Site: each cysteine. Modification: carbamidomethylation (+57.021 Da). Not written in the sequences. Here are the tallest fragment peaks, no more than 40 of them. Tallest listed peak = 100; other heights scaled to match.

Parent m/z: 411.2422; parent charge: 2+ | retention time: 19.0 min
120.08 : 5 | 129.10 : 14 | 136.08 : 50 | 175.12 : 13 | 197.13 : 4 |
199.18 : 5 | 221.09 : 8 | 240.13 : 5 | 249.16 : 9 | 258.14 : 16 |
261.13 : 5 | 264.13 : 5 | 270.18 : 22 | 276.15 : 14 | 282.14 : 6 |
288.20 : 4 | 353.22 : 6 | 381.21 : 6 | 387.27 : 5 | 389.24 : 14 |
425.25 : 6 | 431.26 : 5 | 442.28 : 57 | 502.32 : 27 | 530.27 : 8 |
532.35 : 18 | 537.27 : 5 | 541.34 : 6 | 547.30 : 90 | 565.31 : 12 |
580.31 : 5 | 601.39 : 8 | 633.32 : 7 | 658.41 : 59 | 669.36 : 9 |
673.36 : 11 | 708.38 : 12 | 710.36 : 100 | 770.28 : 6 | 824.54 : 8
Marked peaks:
y2: 276.15
y3: 389.24
y4: 502.32
y5: 601.39
y6: 658.41
b2: 221.09
y1-H2O: 129.10
y2-H2O: 258.14
int(GVL): 270.18
immonium Y: 136.08
Proposed sequence: YGVLIEK
Match probability: 0.99
Explained intensity: 34% | Protein: thioredoxin-dependent peroxiredoxin (CHLRE_17g743897v5, A0A2K3CRX7) | Location: 186-192 | Organism: Chlamydomonas reinhardtii | Residues whose order the peaks leave open: E6-K7

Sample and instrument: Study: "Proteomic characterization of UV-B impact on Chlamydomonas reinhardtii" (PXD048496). Sample from Chlamydomonas reinhardtii. Sample conditions: material: cells, membrane-enriched pellet; treatment: control (UV-B blocked); time: 16 h; medium: High Salt Medium. Proteins were proteolysed with trypsin. The peptides were measured on Q Exactive HF.